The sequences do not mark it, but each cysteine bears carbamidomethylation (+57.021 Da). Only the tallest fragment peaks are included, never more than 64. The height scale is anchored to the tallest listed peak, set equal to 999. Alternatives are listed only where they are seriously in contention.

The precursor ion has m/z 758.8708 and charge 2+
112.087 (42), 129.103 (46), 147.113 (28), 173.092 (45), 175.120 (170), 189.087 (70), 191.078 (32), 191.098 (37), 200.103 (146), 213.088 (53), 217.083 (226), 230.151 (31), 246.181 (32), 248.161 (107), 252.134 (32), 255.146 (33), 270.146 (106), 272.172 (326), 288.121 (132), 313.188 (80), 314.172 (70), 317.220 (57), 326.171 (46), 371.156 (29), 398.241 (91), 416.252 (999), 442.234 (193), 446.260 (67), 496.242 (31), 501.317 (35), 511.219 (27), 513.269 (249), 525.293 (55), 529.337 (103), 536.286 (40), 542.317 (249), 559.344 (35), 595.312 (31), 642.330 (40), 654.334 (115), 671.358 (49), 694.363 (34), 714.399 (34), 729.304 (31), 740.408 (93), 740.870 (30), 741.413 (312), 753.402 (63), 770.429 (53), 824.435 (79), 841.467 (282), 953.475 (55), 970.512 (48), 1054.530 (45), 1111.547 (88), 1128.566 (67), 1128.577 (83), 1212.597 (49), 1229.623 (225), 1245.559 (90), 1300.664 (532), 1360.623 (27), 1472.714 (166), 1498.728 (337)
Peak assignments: Imm-R-NH3 112.09 | internal AT 173.09 | y(1) 175.12 | a(2) 189.09 | b(2) 217.08 | y(2)-NH3 255.15 | y(2) 272.17 | b(3) 288.12 | b(4)-H2O 371.16 | y(5)-NH3 525.29 | y(10)++ 536.29 | y(5) 542.32 | y(13)-NH3++ 642.33 | y(6)-NH3 654.33 | y(6) 671.36 | b(8)-H2O 729.30 | y(7)-NH3 753.40 | y(7) 770.43 | y(8)-NH3 824.44 | y(8) 841.47 | y(9)-NH3 953.48 | y(9) 970.51 | y(10)-NH3 1054.53 | y(11)-NH3 1111.55 | y(11) 1128.58 | y(12)-NH3 1212.60 | y(12) 1229.62 | b(13) 1245.56 | y(13) 1300.66
Best candidate: SEATGTEAVEGGRPR 0.99
Modified residues: none; Error: -0.5 ppm; Bonds covered: 11 of 14; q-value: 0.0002; Species: Streptomyces rimosus; Measured neutral mass: 1515.727 Da; Order not fixed by the main ion series: S1-E2, G11-R13

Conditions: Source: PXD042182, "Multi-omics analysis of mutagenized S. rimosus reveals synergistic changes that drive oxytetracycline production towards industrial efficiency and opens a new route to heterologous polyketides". Sample from Streptomyces rimosus subsp. rimosus. Enzymatic digestion was performed using trypsin. Tandem mass spectra were obtained on Q Exactive HF. Fragment peaks have been charge-reduced to 1+ wherever their charge could be determined.